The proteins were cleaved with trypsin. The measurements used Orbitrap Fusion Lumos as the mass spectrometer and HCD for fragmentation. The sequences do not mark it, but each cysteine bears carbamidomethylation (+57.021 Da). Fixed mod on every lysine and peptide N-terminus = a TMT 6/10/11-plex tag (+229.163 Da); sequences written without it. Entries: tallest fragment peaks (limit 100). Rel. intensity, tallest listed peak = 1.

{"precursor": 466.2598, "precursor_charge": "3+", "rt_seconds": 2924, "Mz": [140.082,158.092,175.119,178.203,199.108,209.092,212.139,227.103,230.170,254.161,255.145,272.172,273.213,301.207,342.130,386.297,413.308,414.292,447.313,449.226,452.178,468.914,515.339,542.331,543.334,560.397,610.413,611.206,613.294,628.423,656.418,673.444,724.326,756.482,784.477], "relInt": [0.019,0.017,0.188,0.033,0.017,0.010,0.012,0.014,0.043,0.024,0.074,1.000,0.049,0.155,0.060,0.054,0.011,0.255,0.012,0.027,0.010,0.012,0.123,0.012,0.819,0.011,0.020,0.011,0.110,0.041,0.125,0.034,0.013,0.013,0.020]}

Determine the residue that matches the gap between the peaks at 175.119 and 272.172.
They sit 97.053 apart, and that matches proline (P) (residue mass 97.053).

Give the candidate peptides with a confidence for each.
1) AIELQPEDPR [99%]

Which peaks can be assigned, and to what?
158.092: y1-NH3+; 175.119: y1+; 199.108: int(PE-CO); 209.092: int(PE-H2O); 227.103: int(PE); 230.170: tag ion; 254.161: y2-H2O+; 255.145: y2-NH3+; 272.172: y2+; 273.213: a1+; 301.207: b1+; 342.130: int(PED); 386.297: a2+; 414.292: b2+; 515.339: a3+; 543.334: b3+; 613.294: y5+; 628.423: a4+; 656.418: b4+; 724.326: y6-NH3+; 756.482: a5+; 784.477: b5+

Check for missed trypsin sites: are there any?
It has none.

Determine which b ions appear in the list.
b1, b2, b3, b4 and b5.